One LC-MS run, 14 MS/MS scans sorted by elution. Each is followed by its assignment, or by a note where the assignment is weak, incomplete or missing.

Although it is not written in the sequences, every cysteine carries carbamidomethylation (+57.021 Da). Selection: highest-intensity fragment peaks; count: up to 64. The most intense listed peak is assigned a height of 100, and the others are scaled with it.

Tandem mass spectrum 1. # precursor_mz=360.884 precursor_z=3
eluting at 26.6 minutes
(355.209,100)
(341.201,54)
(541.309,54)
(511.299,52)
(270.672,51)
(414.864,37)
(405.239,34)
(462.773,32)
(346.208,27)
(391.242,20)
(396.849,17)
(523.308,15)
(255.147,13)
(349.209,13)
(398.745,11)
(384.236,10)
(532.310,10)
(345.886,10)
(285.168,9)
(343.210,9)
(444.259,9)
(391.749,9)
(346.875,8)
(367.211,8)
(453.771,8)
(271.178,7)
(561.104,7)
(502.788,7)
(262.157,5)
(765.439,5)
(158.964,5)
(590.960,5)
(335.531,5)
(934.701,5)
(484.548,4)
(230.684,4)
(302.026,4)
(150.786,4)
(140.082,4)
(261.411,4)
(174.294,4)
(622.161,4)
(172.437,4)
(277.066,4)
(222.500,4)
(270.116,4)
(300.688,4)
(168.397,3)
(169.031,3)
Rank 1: RQVRPTAPR
Confidence: 0.99
Also possible: -
What each peak is:
mz,ion
343.210,y3
444.259,y4
541.309,y5
349.209,y6²⁺
398.745,y7²⁺
462.773,y8²⁺
285.168,b2
384.236,b3
270.672,b4²⁺
405.239,b7²⁺
453.771,b8²⁺
255.147,y2-NH3
367.211,b3-NH3
523.308,b4-NH3
262.157,b4-NH3²⁺
355.209,precursor-NH3³⁺

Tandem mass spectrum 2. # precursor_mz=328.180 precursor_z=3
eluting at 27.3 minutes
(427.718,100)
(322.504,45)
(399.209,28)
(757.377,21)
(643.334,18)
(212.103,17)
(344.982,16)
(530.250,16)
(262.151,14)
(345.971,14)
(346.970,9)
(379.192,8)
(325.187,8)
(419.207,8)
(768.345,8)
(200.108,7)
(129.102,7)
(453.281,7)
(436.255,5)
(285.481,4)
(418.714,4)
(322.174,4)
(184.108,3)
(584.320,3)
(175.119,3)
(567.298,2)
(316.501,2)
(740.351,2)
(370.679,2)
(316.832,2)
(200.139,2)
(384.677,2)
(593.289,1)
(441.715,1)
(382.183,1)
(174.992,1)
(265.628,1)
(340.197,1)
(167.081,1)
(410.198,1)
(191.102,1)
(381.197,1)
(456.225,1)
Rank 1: KPNLMHSR
Confidence: 0.99
Also possible: -
What each peak is:
mz,ion
175.119,y1
262.151,y2
399.209,y3
200.108,y3²⁺
530.250,y4
265.628,y4²⁺
643.334,y5
322.174,y5²⁺
757.377,y6
379.192,y6²⁺
427.718,y7²⁺
285.481,y7³⁺
340.197,b3
453.281,b4
584.320,b5
381.197,y3-H2O
382.183,y3-NH3
191.102,y3-H2O²⁺
740.351,y6-NH3
370.679,y6-NH3²⁺
418.714,y7-H2O²⁺
419.207,y7-NH3²⁺
436.255,b4-NH3
567.298,b5-NH3
322.504,precursor-NH3³⁺
184.108,internal-PN-CO
212.103,internal-PN
325.187,internal-PNL
456.225,internal-PNLM
593.289,internal-PNLMH

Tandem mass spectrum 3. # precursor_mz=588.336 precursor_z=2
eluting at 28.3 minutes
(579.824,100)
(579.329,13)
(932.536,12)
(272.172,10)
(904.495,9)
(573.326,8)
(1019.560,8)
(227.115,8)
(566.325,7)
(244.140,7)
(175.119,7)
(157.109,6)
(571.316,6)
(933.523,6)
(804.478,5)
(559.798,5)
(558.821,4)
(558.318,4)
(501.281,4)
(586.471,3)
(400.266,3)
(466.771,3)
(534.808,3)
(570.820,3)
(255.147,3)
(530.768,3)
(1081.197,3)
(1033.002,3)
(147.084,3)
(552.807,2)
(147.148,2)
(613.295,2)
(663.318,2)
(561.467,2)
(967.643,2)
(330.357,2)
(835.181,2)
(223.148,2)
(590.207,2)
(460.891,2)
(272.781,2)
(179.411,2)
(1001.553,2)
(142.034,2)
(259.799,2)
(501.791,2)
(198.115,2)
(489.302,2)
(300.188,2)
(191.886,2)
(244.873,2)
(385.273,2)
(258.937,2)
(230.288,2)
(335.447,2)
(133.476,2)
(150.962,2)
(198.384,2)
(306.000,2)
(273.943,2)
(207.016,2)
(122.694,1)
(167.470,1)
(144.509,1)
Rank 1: SRQQYLKPR
Confidence: 0.99
Also possible: -
What each peak is:
mz,ion
175.119,y1
272.172,y2
400.266,y3
804.478,y6
932.536,y7
466.771,y7²⁺
244.140,b2
663.318,b5
904.495,b7
1001.553,b8
501.281,b8²⁺
157.109,y1-H2O
255.147,y2-NH3
227.115,b2-NH3
579.329,precursor-H2O²⁺
579.824,precursor-NH3²⁺

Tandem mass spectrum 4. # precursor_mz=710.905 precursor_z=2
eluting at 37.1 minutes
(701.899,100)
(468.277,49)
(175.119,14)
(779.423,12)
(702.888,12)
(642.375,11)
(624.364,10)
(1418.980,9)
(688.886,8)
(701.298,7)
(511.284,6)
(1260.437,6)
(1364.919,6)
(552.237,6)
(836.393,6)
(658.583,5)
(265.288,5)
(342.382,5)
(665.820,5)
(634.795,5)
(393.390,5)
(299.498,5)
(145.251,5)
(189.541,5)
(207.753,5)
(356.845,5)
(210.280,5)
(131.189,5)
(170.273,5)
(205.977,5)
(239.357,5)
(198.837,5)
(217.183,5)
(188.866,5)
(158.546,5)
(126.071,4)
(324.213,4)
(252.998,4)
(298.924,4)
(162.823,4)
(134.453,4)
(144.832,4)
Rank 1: VASTIGIPVDHRR
Confidence: 0.90
Also possible: -
What each peak is:
mz,ion
175.119,y1
468.277,y3
779.423,y6
642.375,b7
511.284,b6-H2O
624.364,b7-H2O
701.899,precursor-H2O²⁺

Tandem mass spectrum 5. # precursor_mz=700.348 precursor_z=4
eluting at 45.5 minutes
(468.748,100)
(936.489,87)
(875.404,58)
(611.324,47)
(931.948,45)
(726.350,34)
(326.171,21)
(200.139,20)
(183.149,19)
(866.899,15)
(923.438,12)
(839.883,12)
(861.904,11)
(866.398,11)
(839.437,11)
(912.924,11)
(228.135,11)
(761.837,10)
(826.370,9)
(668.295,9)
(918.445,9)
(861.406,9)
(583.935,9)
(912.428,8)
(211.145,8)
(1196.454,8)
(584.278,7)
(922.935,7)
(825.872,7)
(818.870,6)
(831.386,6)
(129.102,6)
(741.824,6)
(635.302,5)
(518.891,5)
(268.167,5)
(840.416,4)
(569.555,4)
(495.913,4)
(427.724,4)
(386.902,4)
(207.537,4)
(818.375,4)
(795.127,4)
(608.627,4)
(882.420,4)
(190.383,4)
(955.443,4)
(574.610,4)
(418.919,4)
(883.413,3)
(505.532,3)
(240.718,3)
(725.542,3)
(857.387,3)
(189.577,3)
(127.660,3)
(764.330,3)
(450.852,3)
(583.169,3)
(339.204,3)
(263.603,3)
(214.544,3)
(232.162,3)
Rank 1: NIENEDHENTKSPAVAIPIDPNQPR
Confidence: 0.90
Also possible: -
What each peak is:
mz,ion
611.324,y5
726.350,y6
839.437,y7
936.489,y8
468.748,y8²⁺
228.135,b2
839.883,b15²⁺
875.404,b16²⁺
583.935,b16³⁺
931.948,b17²⁺
866.398,b16-H2O²⁺
866.899,b16-NH3²⁺
922.935,b17-H2O²⁺
923.438,b17-NH3²⁺
200.139,a2
183.149,internal-IP-CO
211.145,internal-IP
268.167,internal-PAV
326.171,internal-PID
339.204,internal-PAVA

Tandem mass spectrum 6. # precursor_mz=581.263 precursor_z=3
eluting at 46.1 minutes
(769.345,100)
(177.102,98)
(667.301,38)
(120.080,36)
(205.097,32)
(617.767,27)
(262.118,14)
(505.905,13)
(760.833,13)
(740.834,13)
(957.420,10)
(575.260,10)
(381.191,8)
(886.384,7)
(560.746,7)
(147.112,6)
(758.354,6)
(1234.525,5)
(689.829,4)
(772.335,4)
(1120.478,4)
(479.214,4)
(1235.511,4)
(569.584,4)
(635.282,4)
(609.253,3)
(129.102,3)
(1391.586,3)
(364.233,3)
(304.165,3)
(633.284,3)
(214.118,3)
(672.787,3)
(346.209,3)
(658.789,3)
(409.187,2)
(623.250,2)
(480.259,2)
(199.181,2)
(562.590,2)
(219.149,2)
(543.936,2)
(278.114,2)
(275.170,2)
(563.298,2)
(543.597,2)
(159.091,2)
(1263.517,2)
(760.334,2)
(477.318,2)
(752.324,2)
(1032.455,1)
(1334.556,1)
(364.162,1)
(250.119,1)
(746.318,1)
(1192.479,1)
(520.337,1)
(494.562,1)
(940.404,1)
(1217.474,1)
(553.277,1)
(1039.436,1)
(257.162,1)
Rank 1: GFGFVNYANHECAQK
Confidence: 0.99
Also possible: -
What each peak is:
mz,ion
147.112,y1
275.170,y2
346.209,y3
635.282,y5
772.335,y6
886.384,y7
957.420,y8
479.214,y8²⁺
1120.478,y9
560.746,y9²⁺
1234.525,y10
617.767,y10²⁺
667.301,y11²⁺
740.834,y12²⁺
769.345,y13²⁺
205.097,b2
262.118,b3
409.187,b4
129.102,y1-H2O
257.162,y2-H2O
609.253,y10-NH3²⁺
658.789,y11-NH3²⁺
760.334,y13-H2O²⁺
760.833,y13-NH3²⁺
177.102,a2
381.191,a4
575.260,precursor-H2O³⁺
214.118,internal-VN
250.119,internal-NY-CO
278.114,internal-NY
304.165,internal-GFV
120.080,Imm-F

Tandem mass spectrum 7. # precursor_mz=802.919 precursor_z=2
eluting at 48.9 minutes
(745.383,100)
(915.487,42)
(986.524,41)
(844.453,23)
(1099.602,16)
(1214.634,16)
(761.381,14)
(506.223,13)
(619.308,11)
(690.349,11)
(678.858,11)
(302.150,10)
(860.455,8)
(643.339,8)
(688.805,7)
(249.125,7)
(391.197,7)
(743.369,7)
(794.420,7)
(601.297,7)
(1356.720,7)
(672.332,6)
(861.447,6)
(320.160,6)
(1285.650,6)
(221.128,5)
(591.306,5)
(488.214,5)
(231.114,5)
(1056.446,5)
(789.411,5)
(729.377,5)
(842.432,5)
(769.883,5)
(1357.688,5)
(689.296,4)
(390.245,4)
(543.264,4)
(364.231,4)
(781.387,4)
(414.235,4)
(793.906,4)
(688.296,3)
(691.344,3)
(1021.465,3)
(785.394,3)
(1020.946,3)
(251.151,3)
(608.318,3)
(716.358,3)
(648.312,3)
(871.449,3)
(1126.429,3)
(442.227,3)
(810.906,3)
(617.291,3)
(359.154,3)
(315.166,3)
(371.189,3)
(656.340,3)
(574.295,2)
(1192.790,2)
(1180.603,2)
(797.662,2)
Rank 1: FTAADLAAVPEESRK
Confidence: 0.99
Also possible: -
What each peak is:
mz,ion
390.245,y3
745.383,y6
844.453,y7
915.487,y8
986.524,y9
1099.602,y10
1214.634,y11
643.339,y12²⁺
1356.720,y13
678.858,y13²⁺
729.377,y14²⁺
249.125,b2
320.160,b3
391.197,b4
506.223,b5
619.308,b6
690.349,b7
761.381,b8
860.455,b9
231.114,b2-H2O
302.150,b3-H2O
488.214,b5-H2O
601.297,b6-H2O
672.332,b7-H2O
743.369,b8-H2O
842.432,b9-H2O
221.128,a2
793.906,precursor-H2O²⁺
359.154,internal-TAAD
371.189,internal-AADL

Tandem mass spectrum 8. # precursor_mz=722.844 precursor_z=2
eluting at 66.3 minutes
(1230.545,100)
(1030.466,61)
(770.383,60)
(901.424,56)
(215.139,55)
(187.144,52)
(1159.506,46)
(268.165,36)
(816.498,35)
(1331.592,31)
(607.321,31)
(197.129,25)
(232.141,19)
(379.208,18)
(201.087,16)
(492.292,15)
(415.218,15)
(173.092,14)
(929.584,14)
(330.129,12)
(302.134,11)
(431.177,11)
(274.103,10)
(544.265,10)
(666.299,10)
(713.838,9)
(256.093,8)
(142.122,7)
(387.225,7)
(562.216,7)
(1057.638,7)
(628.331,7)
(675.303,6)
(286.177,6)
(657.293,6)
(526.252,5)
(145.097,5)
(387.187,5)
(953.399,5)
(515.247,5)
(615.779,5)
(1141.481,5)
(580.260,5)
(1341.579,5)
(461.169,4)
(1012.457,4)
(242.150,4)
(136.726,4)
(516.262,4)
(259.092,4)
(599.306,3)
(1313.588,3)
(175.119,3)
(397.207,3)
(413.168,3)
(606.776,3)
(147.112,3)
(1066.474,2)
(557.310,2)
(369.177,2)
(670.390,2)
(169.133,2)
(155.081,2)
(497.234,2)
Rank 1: ITAEEMYDLFGR
Confidence: 0.99
Also possible: -
What each peak is:
mz,ion
175.119,y1
232.141,y2
379.208,y3
492.292,y4
607.321,y5
770.383,y6
901.424,y7
1030.466,y8
1159.506,y9
580.260,y9²⁺
1230.545,y10
615.779,y10²⁺
1331.592,y11
666.299,y11²⁺
215.139,b2
286.177,b3
415.218,b4
544.265,b5
675.303,b6
953.399,b8
1066.474,b9
1012.457,y8-H2O
606.776,y10-H2O²⁺
1313.588,y11-H2O
197.129,b2-H2O
268.165,b3-H2O
397.207,b4-H2O
526.252,b5-H2O
657.293,b6-H2O
187.144,a2
387.225,a4
516.262,a5
713.838,precursor-H2O²⁺
145.097,internal-TA-CO
155.081,internal-TA-H2O
173.092,internal-TA
201.087,internal-AE
259.092,internal-EE
302.134,internal-TAE
330.129,internal-AEE
431.177,internal-TAEE
461.169,internal-AEEM
Another precursor seems to contribute: GSELQLPFQAIIK [z=2] - y1 147.112, b3 274.103, b4 387.187, b5 515.247, b6 628.331, y7 816.498, y8 929.584, y9 1057.638

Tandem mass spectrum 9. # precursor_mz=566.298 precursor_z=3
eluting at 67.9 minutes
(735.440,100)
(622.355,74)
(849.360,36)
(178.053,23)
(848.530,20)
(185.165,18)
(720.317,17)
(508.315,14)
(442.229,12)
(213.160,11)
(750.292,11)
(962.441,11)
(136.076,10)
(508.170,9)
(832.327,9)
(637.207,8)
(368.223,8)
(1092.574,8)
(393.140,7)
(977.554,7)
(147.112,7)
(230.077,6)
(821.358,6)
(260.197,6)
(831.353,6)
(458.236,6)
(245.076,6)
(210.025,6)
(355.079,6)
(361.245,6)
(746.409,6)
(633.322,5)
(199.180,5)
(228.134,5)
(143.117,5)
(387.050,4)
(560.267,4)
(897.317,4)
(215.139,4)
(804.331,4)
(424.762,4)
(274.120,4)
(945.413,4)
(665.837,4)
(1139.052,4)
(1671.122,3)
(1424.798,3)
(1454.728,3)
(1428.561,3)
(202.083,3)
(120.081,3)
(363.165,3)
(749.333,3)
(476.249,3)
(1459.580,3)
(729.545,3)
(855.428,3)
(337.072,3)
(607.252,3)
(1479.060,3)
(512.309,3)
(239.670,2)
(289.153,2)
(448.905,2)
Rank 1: LVNDYDEIINFTLK
Confidence: 0.99
Also possible: -
What each peak is:
mz,ion
147.112,y1
260.197,y2
361.245,y3
508.315,y4
622.355,y5
735.440,y6
368.223,y6²⁺
848.530,y7
424.762,y7²⁺
977.554,y8
1092.574,y9
213.160,b2
442.229,b4
720.317,b6
849.360,b7
962.441,b8
831.353,b7-H2O
832.327,b7-NH3
945.413,b8-NH3
185.165,a2
202.083,internal-ND-CO
215.139,internal-TL
228.134,internal-IN
230.077,internal-ND
245.076,internal-DE
363.165,internal-NFT
393.140,internal-NDY
476.249,internal-INFT
508.170,internal-NDYD
120.081,Imm-F
136.076,Imm-Y

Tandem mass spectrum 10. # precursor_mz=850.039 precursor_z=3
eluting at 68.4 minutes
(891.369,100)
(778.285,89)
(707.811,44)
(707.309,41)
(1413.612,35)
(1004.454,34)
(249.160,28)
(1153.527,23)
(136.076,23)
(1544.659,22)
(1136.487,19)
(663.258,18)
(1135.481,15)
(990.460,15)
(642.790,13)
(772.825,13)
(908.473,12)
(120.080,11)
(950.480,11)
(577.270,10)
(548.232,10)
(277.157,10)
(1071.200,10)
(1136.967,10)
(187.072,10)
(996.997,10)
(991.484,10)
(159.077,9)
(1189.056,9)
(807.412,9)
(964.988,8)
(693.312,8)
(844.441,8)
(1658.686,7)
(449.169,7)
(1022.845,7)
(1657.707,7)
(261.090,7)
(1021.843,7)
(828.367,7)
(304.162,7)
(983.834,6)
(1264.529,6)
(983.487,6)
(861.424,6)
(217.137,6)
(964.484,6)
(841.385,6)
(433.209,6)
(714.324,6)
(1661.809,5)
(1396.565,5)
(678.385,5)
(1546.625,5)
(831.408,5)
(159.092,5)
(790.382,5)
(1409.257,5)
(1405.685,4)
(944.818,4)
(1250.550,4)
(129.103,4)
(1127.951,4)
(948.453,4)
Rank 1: YIYGGHVAEYMEMLIDDDEER
Confidence: 0.99
Also possible: -
What each peak is:
mz,ion
304.162,y2
433.209,y3
548.232,y4
663.258,y5
778.285,y6
891.369,y7
1004.454,y8
1135.481,y9
1264.529,y10
1136.487,y19²⁺
277.157,b2
790.382,b7
861.424,b8
990.460,b9
1153.527,b10
577.270,b10²⁺
642.790,b11²⁺
1413.612,b12
707.309,b12²⁺
1544.659,b13
772.825,b13²⁺
1127.951,y19-NH3²⁺
249.160,a2
261.090,internal-ME
136.076,Imm-Y
707.811,b12²⁺ iso1

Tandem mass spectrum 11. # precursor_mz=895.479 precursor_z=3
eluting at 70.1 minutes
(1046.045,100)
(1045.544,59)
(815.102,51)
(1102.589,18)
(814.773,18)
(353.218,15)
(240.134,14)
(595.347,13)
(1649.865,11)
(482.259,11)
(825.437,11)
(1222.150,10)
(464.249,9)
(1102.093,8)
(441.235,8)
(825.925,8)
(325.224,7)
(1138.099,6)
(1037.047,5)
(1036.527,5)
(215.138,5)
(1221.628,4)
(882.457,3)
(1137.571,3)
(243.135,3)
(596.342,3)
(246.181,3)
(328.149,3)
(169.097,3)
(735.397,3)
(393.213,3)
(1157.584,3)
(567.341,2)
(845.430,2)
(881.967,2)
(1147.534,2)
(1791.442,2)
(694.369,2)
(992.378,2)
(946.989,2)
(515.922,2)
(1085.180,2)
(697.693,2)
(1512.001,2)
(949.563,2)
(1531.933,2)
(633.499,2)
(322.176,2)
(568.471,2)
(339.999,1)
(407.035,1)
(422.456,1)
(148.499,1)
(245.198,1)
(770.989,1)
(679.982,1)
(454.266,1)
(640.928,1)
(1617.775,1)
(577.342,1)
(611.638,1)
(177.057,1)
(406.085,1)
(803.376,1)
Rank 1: ELPAALPTEIPGVGDLAFFKQEDVK
Confidence: 0.90
Also possible: -
What each peak is:
mz,ion
246.181,y2
1649.865,y15
825.437,y15²⁺
881.967,y16²⁺
1045.544,y19²⁺
1102.093,y20²⁺
1221.628,y23²⁺
814.773,y23³⁺
243.135,b2
482.259,b5
595.347,b6
1036.527,y19-H2O²⁺
1037.047,y19-NH3²⁺
322.176,b3-H2O
393.213,b4-H2O
464.249,b5-H2O
577.342,b6-H2O
215.138,a2
454.266,a5
240.134,internal-PAA
328.149,internal-PTE
353.218,internal-LPAA
441.235,internal-LPTE
1046.045,y19²⁺ iso1
1102.589,y20²⁺ iso1

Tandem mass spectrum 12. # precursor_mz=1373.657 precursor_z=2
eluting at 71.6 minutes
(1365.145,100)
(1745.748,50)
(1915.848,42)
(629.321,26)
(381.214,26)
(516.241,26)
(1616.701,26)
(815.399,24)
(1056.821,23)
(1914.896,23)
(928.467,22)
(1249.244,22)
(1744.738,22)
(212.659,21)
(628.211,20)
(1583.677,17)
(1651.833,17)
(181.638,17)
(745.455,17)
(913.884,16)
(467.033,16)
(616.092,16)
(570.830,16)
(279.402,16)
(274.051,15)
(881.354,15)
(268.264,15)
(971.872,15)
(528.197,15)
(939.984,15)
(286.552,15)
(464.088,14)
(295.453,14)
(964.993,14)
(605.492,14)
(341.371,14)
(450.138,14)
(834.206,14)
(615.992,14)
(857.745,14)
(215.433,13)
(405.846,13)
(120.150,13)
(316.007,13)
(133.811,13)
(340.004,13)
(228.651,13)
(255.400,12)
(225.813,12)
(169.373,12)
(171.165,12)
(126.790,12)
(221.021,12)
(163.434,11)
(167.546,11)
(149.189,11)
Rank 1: QFSGLIADGIESDQLEDIYAEAYAK
Confidence: 0.60
Also possible: something else (prob. 0.40)
What each peak is:
mz,ion
381.214,y3
815.399,y7
928.467,y8
1914.896,y17
516.241,b5-NH3
629.321,b6-NH3
1365.145,precursor-NH3²⁺

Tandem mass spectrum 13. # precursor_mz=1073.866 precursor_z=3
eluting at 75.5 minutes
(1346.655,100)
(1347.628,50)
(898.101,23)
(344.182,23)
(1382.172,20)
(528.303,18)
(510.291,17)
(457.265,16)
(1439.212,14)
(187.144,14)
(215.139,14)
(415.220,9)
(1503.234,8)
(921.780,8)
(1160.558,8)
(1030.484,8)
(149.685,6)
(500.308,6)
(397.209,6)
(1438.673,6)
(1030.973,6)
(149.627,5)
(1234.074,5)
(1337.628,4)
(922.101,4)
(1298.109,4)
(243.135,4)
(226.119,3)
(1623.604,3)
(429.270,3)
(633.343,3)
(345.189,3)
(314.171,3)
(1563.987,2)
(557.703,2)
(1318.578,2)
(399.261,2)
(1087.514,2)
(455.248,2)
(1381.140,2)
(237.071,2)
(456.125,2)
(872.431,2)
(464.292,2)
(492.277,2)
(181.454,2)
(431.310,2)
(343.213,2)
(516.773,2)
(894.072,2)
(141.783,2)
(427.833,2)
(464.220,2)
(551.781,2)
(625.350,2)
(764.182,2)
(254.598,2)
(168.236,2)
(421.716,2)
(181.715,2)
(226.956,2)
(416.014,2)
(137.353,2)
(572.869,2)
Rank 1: TIELAPQFFLPLLITHGTDDNVTCSDSSK
Confidence: 0.90
Also possible: -
What each peak is:
mz,ion
1030.484,y19²⁺
1160.558,y21²⁺
1346.655,y24²⁺
1382.172,y25²⁺
1503.234,y27²⁺
215.139,b2
344.182,b3
457.265,b4
528.303,b5
625.350,b6
510.291,b5-H2O
187.144,a2
429.270,a4
500.308,a5
226.119,internal-PQ
243.135,internal-IE
314.171,internal-ELA
633.343,internal-PQFFL

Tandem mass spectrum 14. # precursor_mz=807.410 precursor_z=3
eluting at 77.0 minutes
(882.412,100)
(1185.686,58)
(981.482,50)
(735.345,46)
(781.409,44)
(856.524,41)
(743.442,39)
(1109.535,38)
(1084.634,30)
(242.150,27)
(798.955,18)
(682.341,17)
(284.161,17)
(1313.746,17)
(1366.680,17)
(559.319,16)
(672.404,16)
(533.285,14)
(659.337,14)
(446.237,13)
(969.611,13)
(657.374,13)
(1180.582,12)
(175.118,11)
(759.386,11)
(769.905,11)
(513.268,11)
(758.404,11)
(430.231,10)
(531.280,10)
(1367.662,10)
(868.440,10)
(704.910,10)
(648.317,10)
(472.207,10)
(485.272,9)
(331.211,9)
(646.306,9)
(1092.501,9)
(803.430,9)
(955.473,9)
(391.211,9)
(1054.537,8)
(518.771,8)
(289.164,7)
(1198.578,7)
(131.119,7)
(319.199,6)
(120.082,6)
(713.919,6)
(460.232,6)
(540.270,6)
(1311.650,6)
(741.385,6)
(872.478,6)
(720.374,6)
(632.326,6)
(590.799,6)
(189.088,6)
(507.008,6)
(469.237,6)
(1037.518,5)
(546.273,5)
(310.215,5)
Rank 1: LQDDPLVSSVGSLQVFSDMLNR
Confidence: 0.99
Also possible: -
What each peak is:
mz,ion
175.118,y1
289.164,y2
533.285,y4
648.317,y5
735.345,y6
882.412,y7
981.482,y8
1109.535,y9
1366.680,y12
242.150,b2
472.207,b4
682.341,b6
781.409,b7
868.440,b8
955.473,b9
1054.537,b10
1092.501,y9-NH3
546.273,y9-H2O²⁺
1037.518,b10-NH3
1180.582,b12-H2O
310.215,internal-PLV
120.082,Imm-F

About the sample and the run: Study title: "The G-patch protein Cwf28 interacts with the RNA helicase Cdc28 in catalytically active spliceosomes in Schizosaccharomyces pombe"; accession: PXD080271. The specimen is from Schizosaccharomyces pombe. Tandem affinity purification of Cwf28-TAP complexes; DTT reduction, iodoacetamide alkylation, overnight trypsin digestion, C18 microtip cleanup; nanoLC C18 60-min gradient on Orbitrap Elite, DDA Top15 HCD; technical duplicates; MaxQuant iBAQ. Sample conditions: strain: h- cwf28-TAP::KanMX4; genotype: Cwf28 C-terminally TAP-tagged; material: tandem affinity purification eluate from cells; treatment: bait: Cwf28-TAP; medium: YE + 5S, 32 °C; extract: tandem affinity purification, tryptic digest. The peptides come from proteins digested with trypsin. Fragmentation: HCD; instrument: LTQ Orbitrap Elite.